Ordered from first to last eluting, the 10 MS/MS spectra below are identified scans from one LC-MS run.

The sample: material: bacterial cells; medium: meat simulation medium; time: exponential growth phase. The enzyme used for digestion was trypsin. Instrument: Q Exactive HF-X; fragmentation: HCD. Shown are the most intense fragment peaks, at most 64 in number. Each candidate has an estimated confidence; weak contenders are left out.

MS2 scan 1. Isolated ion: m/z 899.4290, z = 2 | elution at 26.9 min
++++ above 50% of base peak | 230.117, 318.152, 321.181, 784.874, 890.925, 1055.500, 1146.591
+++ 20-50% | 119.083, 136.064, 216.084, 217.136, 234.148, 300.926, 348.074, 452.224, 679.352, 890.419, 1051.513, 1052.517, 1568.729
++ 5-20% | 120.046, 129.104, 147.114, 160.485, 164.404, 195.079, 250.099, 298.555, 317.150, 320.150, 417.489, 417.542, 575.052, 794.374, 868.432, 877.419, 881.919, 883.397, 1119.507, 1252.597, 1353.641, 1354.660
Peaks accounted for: y1 +K 147.114; y2 +S 234.148; y3 +S 321.181; y4 +M 452.224; y6 +NL 679.352; y7 +D 794.374; y9 +KE 1051.513; y11 +SN 1252.597; y12 +T 1353.641; y14 +SQ 1568.729; y14^2+ 784.874; b2 +TQ 230.117; b3 +S 317.150; b10 1119.507; y1-18 129.104; precursor-18^2+ 890.419; precursor-17^2+ 890.925; y9 isotope 1052.517
Shortlist:
1. TQSQTSNKEDNLMSSK (99%)

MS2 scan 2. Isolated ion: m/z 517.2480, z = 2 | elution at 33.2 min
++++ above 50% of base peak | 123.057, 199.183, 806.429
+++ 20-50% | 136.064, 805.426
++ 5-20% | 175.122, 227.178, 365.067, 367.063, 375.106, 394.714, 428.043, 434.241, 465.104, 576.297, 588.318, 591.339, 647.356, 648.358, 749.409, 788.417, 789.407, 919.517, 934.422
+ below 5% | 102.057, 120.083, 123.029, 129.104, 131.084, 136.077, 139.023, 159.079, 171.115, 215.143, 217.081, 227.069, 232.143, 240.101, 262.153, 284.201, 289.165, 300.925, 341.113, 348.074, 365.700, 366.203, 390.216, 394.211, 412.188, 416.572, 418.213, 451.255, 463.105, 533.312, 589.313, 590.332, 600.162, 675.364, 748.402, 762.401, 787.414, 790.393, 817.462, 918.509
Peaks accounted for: y1 +R 175.122; y2 +S 262.153; y3 +Q 390.216; y4 +W 576.297; y5 +V 675.364; y6 +N 789.407; b2-18 227.069; b3-18 341.113; a1 102.057; a2 217.081
Shortlist:
1. EDNVWQSR (90%)
Probable co-eluting peptide: IIGTGGVTTGR/2 at m/z 516.30, with b2 227.178; y2 232.143; b3 284.201; y4 434.241; y5 533.312; y6 590.332; y7 647.356; y8 748.402; y9 805.426; y10 918.509

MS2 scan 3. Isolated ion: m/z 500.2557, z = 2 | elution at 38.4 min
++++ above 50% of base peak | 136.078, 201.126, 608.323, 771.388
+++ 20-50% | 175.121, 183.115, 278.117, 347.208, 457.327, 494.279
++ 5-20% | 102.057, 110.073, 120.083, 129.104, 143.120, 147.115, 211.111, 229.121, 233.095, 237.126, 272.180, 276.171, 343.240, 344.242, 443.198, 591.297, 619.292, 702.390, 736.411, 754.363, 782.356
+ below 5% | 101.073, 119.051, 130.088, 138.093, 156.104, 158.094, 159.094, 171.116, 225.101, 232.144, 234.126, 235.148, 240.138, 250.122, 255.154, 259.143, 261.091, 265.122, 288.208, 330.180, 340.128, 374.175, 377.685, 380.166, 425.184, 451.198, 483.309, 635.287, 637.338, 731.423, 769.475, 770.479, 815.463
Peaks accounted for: y1 +R 175.121; y2 +T 276.171; y3 +A 347.208; y4 +F 494.279; y5 +N 608.323; y6 +Y 771.388; b2 +EV 229.121; y1-17 158.094; y2-17 259.143; y3-17 330.180; y5-17 591.297; y6-17 754.363; y6-17^2+ 377.685; b2-18 211.111; b3-18 374.175; b5-18 635.287; a1 102.057; a2 201.126; int YN-28 250.122; int YN 278.117; Imm-F 120.083; Imm-Y 136.078
Shortlist:
1. EVYNFATR (99%)

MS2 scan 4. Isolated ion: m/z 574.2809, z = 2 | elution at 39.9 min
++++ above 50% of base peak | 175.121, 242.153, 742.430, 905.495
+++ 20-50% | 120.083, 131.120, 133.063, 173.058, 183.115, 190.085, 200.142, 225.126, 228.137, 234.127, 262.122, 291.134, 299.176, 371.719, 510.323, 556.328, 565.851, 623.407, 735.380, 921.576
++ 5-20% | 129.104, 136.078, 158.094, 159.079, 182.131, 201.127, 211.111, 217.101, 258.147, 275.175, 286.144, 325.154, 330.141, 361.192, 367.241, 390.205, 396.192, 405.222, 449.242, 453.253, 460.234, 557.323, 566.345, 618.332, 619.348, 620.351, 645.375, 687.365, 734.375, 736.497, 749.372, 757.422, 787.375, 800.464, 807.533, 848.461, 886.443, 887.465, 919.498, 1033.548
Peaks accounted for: y2 +QK 275.175; y3 +D 390.205; y6 +YAY 787.375; y7 +V 886.443; b2 +NF 262.122; b3 +V 361.192; y1-18 129.104; y2-17 258.147; a2 234.127; Imm-F 120.083; Imm-Y 136.078
Shortlist:
1. NFVYAYDQK (90%)
Probable co-eluting peptide: QVNAIIHVVR/2 at m/z 574.86, with y1 175.121; b2 228.137; y4 510.323; y5 623.407; y6 736.497; y7 807.533; y8 921.576

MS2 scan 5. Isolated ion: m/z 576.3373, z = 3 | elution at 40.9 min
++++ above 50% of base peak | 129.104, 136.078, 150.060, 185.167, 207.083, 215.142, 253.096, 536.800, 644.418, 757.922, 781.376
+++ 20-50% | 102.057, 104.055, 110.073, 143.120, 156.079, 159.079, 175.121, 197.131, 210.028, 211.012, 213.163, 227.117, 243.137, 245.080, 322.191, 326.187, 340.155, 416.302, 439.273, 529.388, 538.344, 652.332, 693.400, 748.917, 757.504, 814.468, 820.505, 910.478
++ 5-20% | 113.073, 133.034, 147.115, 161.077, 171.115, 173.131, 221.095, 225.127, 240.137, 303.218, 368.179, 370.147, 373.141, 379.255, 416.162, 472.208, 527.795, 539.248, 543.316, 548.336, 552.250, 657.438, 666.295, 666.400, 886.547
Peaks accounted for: y1 +R 175.121; y2 +K 303.218; y3 +L 416.302; y4 +I 529.388; y5 +D 644.418; y6 +L 757.504; y6^2+ 379.255; y7 +E 886.547; y11^2+ 693.400; y12^2+ +E 757.922; y13^2+ +L 814.468; y13^3+ 543.316; b2 +VL 213.163; y12-18^2+ 748.917; a2 185.167; Imm-E 102.057
Shortlist:
1. VLEKNEQELDILKR (99%)

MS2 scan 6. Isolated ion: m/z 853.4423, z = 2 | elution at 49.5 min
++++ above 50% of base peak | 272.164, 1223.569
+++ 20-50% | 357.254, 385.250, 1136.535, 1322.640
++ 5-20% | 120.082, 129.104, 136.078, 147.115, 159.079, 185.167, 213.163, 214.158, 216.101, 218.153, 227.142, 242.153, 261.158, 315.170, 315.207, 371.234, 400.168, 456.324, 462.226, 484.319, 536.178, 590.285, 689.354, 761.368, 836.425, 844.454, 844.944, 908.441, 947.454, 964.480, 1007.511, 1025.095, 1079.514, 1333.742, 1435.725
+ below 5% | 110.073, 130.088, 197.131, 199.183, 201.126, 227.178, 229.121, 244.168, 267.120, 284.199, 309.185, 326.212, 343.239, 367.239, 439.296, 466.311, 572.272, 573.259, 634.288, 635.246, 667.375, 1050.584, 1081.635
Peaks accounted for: y1 +K 147.115; y2 +A 218.153; y3 +P 315.207; b5 536.178; b6 +V 635.246; y1-18 129.104; y1-17 130.088; y2-17 201.126; Imm-H 110.073
Shortlist:
1. (-17.03)-QDHGDVWETLVKPAK (90%)

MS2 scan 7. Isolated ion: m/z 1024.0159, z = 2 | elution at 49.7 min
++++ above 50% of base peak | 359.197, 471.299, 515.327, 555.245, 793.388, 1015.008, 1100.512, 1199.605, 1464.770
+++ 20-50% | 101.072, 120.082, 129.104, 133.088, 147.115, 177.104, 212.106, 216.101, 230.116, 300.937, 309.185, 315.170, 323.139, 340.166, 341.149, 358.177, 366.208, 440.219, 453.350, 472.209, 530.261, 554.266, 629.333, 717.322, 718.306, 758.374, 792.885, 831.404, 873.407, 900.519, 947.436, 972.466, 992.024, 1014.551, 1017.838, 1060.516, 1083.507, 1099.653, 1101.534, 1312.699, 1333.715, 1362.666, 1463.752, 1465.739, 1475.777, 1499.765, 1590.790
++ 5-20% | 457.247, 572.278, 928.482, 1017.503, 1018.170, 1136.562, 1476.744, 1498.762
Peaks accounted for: y1 +K 147.115; y3 +PD 359.197; y5 +GN 530.261; y6 +V 629.333; y7 +E 758.374; y8 +D 873.407; y9 +V 972.466; y11 +VQ 1199.605; y12 +I 1312.699; y14 +DY 1590.790; b2 +QT 230.116; b3 +Q 358.177; b4 +V 457.247; b5 +D 572.278; y1-18 129.104; y10-17 1083.507; b2-18 212.106; b3-18 340.166; b3-17 341.149; b4-17 440.219; b5-18 554.266; b5-17 555.245; b6-18 717.322; b6-17 718.306; b7-17 831.404; b13-18 1499.765; a1 101.072; precursor-18^2+ 1015.008; int QVDE 472.209
Shortlist:
1. QTQVDYIVQVDEVGNPDK (99%)

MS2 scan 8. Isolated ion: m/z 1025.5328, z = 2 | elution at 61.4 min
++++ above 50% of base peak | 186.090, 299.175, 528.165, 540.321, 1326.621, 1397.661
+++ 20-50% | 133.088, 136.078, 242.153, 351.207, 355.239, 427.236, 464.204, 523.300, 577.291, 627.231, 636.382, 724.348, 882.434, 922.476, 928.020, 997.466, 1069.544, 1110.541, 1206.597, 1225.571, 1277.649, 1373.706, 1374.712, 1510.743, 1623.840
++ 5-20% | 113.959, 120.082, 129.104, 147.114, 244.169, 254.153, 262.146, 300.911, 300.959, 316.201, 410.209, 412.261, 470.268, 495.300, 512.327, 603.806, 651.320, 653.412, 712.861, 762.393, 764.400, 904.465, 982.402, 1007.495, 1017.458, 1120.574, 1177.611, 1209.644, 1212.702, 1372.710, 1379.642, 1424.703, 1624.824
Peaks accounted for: y1 +K 147.114; y2 +D 262.146; y4 +SD 464.204; y5 +L 577.291; y8 +GTF 882.434; y9 +D 997.466; y10 +L 1110.541; y11 +D 1225.571; y12 +T 1326.621; y13 +A 1397.661; y14 +I 1510.743; y15 +L 1623.840; b2 +AN 186.090; b3 +I 299.175; b4 +Q 427.236; b5 +L 540.321; b6 +I 653.412; y1-18 129.104; y13-18 1379.642; b4-17 410.209; b5-17 523.300; b6-17 636.382; a5 512.327; int IQ 242.153; int IQL 355.239; Imm-F 120.082
Shortlist:
1. ANIQLIATDLDGTFLSDDK (99%)

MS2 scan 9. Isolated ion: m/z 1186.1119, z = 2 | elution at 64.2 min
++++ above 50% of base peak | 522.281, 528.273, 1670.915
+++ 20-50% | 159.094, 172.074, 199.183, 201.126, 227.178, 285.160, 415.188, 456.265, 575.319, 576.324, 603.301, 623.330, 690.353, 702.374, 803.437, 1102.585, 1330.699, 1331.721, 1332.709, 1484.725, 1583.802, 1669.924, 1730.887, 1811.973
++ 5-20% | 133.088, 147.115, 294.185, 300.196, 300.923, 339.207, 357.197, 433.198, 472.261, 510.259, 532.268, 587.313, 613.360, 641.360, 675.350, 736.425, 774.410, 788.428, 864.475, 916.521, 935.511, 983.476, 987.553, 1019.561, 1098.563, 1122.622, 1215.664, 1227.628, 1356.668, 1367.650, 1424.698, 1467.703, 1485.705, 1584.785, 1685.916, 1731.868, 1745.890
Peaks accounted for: y1 +K 147.115; y2 +F 294.185; y4 +PM 522.281; y5 +T 623.330; y7 +QL 864.475; y8 +A 935.511; y10 +EY 1227.628; y11 +E 1356.668; y12 +Q 1484.725; y13 +V 1583.802; b2 +IL 227.178; b5 +EGD 528.273; b6 +I 641.360; b7 +F 788.428; y12-17 1467.703; b5-18 510.259; b15-18 1730.887; b15-17 1731.868; a2 199.183; a6 613.360; int LEGD 415.188
Shortlist:
1. ILEGDIFVQEEYAQLTPMFK (99%)

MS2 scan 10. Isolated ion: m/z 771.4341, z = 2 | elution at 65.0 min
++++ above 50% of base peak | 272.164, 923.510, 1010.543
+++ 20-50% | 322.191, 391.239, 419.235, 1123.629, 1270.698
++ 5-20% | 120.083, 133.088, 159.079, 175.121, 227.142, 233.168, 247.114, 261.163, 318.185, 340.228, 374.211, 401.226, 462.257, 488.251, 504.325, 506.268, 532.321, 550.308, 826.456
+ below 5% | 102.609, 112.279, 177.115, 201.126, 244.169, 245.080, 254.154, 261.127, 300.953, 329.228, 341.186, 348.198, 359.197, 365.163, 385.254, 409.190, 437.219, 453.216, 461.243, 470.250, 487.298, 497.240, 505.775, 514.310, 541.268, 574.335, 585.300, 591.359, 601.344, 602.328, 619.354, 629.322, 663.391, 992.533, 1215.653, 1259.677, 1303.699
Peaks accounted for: y1 +R 175.121; y2 +F 322.191; y3 +D 437.219; y4 +I 550.308; y5 +I 663.391; y6 +Y 826.456; y7 +P 923.510; y7^2+ 462.257; y8 +S 1010.543; y8^2+ 505.775; y9 +I 1123.629; y10 +F 1270.698; b2 +TG 159.079; b3 +L 272.164; b4 +F 419.235; b5 +I 532.321; b6 +S 619.354; y8-18 992.533; b3-18 254.154; b4-18 401.226; b5-18 514.310; b6-18 601.344; a3 244.169; a4 391.239; a5 504.325; a6 591.359; int IS 201.126; int LF-28 233.168; int PY 261.127; int LF 261.163; int GLF 318.185; int FIS 348.198; int PYI 374.211; int ISPY 461.243; int PYII 487.298; int PYIID 602.328; Imm-F 120.083
Shortlist:
1. TGLFISPYIIDFR (99%)